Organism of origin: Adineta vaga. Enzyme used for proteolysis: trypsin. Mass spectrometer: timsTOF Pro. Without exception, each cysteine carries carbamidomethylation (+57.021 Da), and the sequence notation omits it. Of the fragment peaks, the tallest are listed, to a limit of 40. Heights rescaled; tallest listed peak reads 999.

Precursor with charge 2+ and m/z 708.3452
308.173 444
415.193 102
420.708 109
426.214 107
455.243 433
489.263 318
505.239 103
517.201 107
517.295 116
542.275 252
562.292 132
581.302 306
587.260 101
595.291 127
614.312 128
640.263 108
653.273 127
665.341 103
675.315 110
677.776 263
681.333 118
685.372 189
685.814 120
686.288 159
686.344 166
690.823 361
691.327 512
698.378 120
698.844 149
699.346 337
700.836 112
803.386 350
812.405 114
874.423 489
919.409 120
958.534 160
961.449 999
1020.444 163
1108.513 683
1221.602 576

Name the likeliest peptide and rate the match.
GHLFSAQADQWR - 0.99

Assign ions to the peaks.
308.17 is b3; 455.24 is b4; 489.26 is y3; 542.28 is b5; 587.26 is y4-NH3; 595.29 is b6-H2O; 675.32 is y5; 699.35 is precursor-H2O(2+); 803.39 is y6; 812.41 is b8; 874.42 is y7; 961.45 is y8; 1108.51 is y9; 1221.60 is y10

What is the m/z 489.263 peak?
That's y3 at m/z 489.263, in other words the last 3 residues (QWR), charge 1+.

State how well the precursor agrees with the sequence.
theoretical_mz=708.3444; error=+1.2 ppm.